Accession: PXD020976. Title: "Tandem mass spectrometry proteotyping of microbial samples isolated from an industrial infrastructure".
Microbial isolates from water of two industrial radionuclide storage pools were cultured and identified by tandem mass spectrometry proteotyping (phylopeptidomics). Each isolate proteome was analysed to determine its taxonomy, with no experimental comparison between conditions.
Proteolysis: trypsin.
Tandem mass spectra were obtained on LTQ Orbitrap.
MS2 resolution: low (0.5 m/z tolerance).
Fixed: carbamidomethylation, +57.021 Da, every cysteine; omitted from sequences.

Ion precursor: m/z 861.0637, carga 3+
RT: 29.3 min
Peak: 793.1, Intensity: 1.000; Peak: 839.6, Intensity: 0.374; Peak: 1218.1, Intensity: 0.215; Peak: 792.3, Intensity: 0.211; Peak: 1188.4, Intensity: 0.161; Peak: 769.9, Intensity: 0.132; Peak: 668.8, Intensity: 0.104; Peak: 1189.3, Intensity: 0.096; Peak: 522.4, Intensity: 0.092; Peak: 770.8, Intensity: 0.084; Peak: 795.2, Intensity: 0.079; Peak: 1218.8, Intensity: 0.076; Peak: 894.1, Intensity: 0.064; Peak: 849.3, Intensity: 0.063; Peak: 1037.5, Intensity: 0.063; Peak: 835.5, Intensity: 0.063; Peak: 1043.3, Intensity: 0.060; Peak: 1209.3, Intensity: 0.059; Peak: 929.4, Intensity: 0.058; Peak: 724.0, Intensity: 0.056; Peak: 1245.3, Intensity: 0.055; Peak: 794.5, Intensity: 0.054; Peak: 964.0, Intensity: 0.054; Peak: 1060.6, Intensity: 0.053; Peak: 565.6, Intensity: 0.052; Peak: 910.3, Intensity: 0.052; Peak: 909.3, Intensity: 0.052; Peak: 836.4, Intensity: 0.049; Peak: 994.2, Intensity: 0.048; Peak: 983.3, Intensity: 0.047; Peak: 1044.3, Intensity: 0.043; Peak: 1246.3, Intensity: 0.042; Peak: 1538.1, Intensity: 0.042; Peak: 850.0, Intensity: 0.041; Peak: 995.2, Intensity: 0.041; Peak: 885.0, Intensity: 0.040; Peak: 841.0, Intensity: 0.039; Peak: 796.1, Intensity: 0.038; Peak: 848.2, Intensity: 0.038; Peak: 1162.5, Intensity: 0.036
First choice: SAVGFMMAAQDNLDSPQYFDFVK 90%
Mods: none | Elemental formula: C116H169N27O36S2 | Precursor error: +1.1 ppm | Matched intensity: 33% | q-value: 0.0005 | Measured neutral mass: 2580.169 Da
Assigned peaks:
Peak: 793.1, Intensity: 1.000 (n/a); Peak: 839.6, Intensity: 0.374 (n/a); Peak: 1218.1, Intensity: 0.215 (b22++); Peak: 792.3, Intensity: 0.211 (n/a); Peak: 1188.4, Intensity: 0.161 (n/a); Peak: 769.9, Intensity: 0.132 (b15++); Peak: 668.8, Intensity: 0.104 (b13++); Peak: 1189.3, Intensity: 0.096 (n/a); Peak: 522.4, Intensity: 0.092 (y8++); Peak: 770.8, Intensity: 0.084 (n/a); Peak: 795.2, Intensity: 0.079 (b8); Peak: 1218.8, Intensity: 0.076 (n/a); Peak: 894.1, Intensity: 0.064 (y15++); Peak: 849.3, Intensity: 0.063 (n/a); Peak: 1037.5, Intensity: 0.063 (b19++); Peak: 835.5, Intensity: 0.063 (n/a); Peak: 1043.3, Intensity: 0.060 (y8); Peak: 1209.3, Intensity: 0.059 (n/a); Peak: 929.4, Intensity: 0.058 (n/a); Peak: 724.0, Intensity: 0.056 (b7); Peak: 1245.3, Intensity: 0.055 (y10); Peak: 794.5, Intensity: 0.054 (y13++); Peak: 964.0, Intensity: 0.054 (n/a); Peak: 1060.6, Intensity: 0.053 (y18++); Peak: 565.6, Intensity: 0.052 (y9++); Peak: 910.3, Intensity: 0.052 (n/a); Peak: 909.3, Intensity: 0.052 (n/a); Peak: 836.4, Intensity: 0.049 (n/a); Peak: 994.2, Intensity: 0.048 (b10); Peak: 983.3, Intensity: 0.047 (n/a); Peak: 1044.3, Intensity: 0.043 (y8 iso1); Peak: 1246.3, Intensity: 0.042 (y10 iso1); Peak: 1538.1, Intensity: 0.042 (n/a); Peak: 850.0, Intensity: 0.041 (n/a); Peak: 995.2, Intensity: 0.041 (n/a); Peak: 885.0, Intensity: 0.040 (n/a); Peak: 841.0, Intensity: 0.039 (n/a); Peak: 796.1, Intensity: 0.038 (b8 iso1); Peak: 848.2, Intensity: 0.038 (b9-H2O); Peak: 1162.5, Intensity: 0.036 (y20++)